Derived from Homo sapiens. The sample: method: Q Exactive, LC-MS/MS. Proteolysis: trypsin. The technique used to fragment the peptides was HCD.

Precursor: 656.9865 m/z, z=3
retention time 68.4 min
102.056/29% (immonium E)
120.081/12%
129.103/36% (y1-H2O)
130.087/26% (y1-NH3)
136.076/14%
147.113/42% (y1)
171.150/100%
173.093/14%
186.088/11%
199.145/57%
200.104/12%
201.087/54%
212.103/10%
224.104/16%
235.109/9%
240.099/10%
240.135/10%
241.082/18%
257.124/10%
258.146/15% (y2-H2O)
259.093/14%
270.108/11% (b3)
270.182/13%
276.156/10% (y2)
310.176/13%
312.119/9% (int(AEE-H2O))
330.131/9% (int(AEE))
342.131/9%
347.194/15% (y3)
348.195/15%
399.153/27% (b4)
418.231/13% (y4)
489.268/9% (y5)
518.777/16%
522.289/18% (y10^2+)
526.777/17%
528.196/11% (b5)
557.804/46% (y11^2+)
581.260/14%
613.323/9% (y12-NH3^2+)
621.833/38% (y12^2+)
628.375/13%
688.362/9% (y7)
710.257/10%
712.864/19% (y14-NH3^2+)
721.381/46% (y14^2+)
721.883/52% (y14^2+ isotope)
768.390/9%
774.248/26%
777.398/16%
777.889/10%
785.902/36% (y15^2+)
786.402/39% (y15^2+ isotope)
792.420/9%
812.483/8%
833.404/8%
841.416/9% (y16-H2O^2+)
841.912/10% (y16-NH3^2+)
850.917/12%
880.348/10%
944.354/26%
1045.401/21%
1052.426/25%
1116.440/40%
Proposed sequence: [-17.0265]-QSAEEQAQARAQAQAAAEK, 0.99
Chemical formula: C79H129N27O32
Monoisotopic mass: 1967.9297 Da
Precursor mass error: +4.0 ppm
Explained intensity: 45%
Cleavages seen: 12 of 18
Source protein: Plectin (PLEC, Q15149)